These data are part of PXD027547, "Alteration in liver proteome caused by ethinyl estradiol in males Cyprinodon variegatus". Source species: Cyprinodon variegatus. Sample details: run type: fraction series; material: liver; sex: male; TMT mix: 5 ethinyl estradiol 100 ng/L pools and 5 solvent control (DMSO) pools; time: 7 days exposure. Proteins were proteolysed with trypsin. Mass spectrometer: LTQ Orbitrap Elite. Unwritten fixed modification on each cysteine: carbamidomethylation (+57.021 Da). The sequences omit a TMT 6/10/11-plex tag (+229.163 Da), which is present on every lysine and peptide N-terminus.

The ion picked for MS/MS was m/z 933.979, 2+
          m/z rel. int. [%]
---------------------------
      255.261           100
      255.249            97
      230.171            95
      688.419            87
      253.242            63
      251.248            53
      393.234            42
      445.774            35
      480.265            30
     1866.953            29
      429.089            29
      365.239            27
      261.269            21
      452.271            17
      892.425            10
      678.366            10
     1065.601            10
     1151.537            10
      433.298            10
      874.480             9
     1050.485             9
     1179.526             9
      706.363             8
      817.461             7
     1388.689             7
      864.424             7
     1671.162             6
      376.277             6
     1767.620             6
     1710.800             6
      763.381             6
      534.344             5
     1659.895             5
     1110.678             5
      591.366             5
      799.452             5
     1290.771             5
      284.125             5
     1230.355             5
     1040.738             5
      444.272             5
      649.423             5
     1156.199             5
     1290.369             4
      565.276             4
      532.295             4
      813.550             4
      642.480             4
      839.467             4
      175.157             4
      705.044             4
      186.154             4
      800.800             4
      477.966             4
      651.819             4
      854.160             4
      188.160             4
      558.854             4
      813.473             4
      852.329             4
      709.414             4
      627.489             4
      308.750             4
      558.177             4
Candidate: YSPEGETGEPGTGK, probability 99%
Mods: only the fixed ones
Formula: C75[13C]8H129N17[15N]2O29
Matched intensity: 45%
Bonds covered: 12 of 13
Source protein: Phenylalanine-4-hydroxylase (A0A3Q2D4E9)
Protein's organism: Cyprinodon variegatus
Cleavage: one end was not made by the enzyme
Order not fixed by the main ion series: P3-E4
Explained peaks: 376.277 is y1, 433.298 is y2, 534.344 is y3, 591.366 is y4, 688.419 is y5, 817.461 is y6, 874.480 is y7, 393.234 is b1, 480.265 is b2, 706.363 is b4, 763.381 is b5, 892.425 is b6, 1050.485 is b8, 1179.526 is b9, 799.452 is y6-18, 365.239 is a1, 452.271 is a2, 678.366 is a4, 864.424 is a6, 1151.537 is a9, 1866.953 is precursor, 284.125 is internal-PEG, 230.171 is tag ion